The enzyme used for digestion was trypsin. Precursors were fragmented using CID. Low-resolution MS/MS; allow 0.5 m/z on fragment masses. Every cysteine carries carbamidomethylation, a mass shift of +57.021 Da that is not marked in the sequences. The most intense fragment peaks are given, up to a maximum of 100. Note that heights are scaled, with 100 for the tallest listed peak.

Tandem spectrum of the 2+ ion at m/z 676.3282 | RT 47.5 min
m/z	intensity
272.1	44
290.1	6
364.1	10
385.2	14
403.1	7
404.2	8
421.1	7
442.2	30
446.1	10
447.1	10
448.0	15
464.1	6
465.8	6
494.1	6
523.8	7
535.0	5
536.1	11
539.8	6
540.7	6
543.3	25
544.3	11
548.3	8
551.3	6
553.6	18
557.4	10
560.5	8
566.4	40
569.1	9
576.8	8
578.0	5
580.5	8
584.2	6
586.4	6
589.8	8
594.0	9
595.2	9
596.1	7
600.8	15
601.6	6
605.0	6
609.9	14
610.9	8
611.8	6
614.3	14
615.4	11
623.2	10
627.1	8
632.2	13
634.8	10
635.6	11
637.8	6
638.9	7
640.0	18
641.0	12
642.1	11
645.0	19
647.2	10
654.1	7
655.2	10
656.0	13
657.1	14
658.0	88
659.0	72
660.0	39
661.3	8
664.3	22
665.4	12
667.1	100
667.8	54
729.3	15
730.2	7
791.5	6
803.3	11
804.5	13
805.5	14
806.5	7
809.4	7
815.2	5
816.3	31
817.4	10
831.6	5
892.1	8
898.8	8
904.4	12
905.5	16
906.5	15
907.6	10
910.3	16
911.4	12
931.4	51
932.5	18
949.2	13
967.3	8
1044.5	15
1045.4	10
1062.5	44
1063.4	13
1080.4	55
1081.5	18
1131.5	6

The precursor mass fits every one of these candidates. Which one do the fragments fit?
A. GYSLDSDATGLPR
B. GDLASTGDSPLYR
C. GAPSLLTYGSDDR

A - GYSLDSDATGLPR.

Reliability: 0.99
Peaks accounted for: [(272.1, "y2"), (290.1, "b3-H2O"), (385.2, "y3"), (403.1, "b4-H2O"), (404.2, "b4-NH3"), (421.1, "b4"), (442.2, "y4"), (536.1, "b5"), (543.3, "y5"), (544.3, "y5 isotope"), (566.4, "y11++"), (614.3, "y6"), (623.2, "b6"), (667.1, "precursor-H2O++"), (729.3, "y7"), (730.2, "y7 isotope"), (809.4, "b8"), (816.3, "y8"), (817.4, "y8 isotope"), (910.3, "b9"), (931.4, "y9"), (932.5, "y9 isotope"), (967.3, "b10"), (1044.5, "y10"), (1045.4, "y10 isotope"), (1062.5, "b11-H2O"), (1063.4, "b11-H2O isotope"), (1080.4, "b11"), (1081.5, "b11 isotope"), (1131.5, "y11")]